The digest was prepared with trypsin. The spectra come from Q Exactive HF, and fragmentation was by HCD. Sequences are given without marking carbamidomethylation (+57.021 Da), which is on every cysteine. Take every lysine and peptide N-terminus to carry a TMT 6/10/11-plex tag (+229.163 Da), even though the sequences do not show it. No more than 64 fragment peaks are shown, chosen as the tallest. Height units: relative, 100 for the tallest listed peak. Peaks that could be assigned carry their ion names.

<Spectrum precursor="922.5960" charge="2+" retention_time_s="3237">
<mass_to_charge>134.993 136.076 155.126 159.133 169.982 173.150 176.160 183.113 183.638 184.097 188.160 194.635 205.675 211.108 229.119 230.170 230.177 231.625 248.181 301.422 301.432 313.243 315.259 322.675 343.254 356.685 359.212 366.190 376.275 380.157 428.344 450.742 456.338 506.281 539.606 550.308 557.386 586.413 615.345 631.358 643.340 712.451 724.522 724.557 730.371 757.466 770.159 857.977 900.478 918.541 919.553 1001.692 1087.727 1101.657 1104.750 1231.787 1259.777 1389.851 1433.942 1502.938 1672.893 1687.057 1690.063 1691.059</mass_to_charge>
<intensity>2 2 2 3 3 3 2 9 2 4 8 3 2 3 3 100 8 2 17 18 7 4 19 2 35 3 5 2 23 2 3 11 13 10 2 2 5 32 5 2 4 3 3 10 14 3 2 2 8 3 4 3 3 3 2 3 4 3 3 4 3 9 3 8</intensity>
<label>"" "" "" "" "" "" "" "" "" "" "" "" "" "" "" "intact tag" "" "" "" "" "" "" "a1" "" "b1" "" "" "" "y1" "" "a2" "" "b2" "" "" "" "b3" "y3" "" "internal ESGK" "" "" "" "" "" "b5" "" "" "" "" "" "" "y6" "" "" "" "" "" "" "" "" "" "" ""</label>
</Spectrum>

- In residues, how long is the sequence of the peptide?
  11 residues long.

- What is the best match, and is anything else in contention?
  IITAESGKPLK
Reliability: high, 98%
Lower-ranked matches: none found

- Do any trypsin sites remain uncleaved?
  No.

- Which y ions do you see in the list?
  y1, y3 and y6.

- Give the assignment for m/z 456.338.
  What appears at m/z 456.338 is b2, namely the first 2 residues (II), charge 1+.